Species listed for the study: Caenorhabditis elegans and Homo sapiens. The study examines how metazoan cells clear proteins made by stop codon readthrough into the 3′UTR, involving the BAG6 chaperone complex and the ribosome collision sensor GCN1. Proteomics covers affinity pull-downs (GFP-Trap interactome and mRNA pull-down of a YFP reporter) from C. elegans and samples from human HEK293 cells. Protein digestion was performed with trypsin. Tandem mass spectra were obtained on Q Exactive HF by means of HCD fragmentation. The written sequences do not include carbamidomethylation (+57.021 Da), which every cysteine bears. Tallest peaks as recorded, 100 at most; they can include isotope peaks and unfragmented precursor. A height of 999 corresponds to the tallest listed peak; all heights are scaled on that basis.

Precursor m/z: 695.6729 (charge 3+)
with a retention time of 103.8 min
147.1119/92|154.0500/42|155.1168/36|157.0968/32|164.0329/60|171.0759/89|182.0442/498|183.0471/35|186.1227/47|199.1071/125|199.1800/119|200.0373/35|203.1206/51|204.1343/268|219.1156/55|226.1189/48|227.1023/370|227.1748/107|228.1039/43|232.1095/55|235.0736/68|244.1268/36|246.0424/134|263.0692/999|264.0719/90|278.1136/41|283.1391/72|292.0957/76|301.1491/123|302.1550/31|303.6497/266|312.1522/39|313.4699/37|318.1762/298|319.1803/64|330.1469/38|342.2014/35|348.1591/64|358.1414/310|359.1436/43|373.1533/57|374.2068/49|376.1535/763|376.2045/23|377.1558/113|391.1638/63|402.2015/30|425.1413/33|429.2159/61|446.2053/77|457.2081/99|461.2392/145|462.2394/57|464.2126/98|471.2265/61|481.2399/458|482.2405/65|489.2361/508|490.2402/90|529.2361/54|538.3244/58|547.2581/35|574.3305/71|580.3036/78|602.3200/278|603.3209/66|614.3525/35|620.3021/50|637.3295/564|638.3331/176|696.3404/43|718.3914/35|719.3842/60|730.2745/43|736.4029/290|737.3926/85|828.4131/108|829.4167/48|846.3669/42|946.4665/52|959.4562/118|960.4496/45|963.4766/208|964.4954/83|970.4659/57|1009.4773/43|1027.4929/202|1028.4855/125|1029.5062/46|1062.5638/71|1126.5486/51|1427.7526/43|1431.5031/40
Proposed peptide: DM(ox)IILPEMVGSM(ox)VGVYNGK, probability 99%
Chemical formula: C90H149N21O29S3; Mass error: -1.1 ppm; Intensity explained: 73%; Cleavages seen: 15 of 18; Protein match: Small ribosomal subunit protein uS19 (RPS15, P62841); Organism: Homo sapiens; Order taken from the database: D1-M2, P6-E7, S11-M12
Annotation:
| m/z | ion |
|---|---|
| 147.1119 | y1 |
| 204.1343 | y2 |
| 318.1762 | y3 |
| 481.2399 | y4 |
| 580.3036 | y5 |
| 637.3295 | y6 |
| 736.4029 | y7 |
| 970.4659 | y9 |
| 1027.4929 | y10 |
| 1126.5486 | y11 |
| 263.0692 | b2 |
| 376.1535 | b3 |
| 489.2361 | b4 |
| 602.3200 | b5 |
| 828.4131 | b7 |
| 959.4562 | b8 |
| 186.1227 | y2-H2O |
| 301.1491 | y3-NH3 |
| 464.2126 | y4-NH3 |
| 620.3021 | y6-NH3 |
| 1009.4773 | y10-H2O |
| 312.1522 | b3-CH4SO |
| 358.1414 | b3-H2O |
| 471.2265 | b4-H2O |
| 538.3244 | b5-CH4SO |
| 235.0736 | a2 |
| 348.1591 | a3 |
| 461.2392 | a4 |
| 157.0968 | int. VG |
| 199.1071 | int. PE-CO |
| 199.1800 | int. II-CO |
| 226.1189 | int. VGS-H2O |
| 227.1023 | int. PE |
| 227.1748 | int. II |
| 244.1268 | int. VGS |
| 278.1136 | int. YN |
| 292.0957 | int. GSM(ox) |
| 391.1638 | int. VGSM(ox) |
| 457.2081 | int. PEMV |
| 228.1039 | int. PE isotope |
| 264.0719 | b2 isotope |
| 302.1550 | y3-NH3 isotope |
| 319.1803 | y3 isotope |
| 359.1436 | b3-H2O isotope |
| 377.1558 | b3 isotope |
| 462.2394 | a4 isotope |
| 482.2405 | y4 isotope |
| 490.2402 | b4 isotope |
| 603.3209 | b5 isotope |
| 638.3331 | y6 isotope |
| 829.4167 | b7 isotope |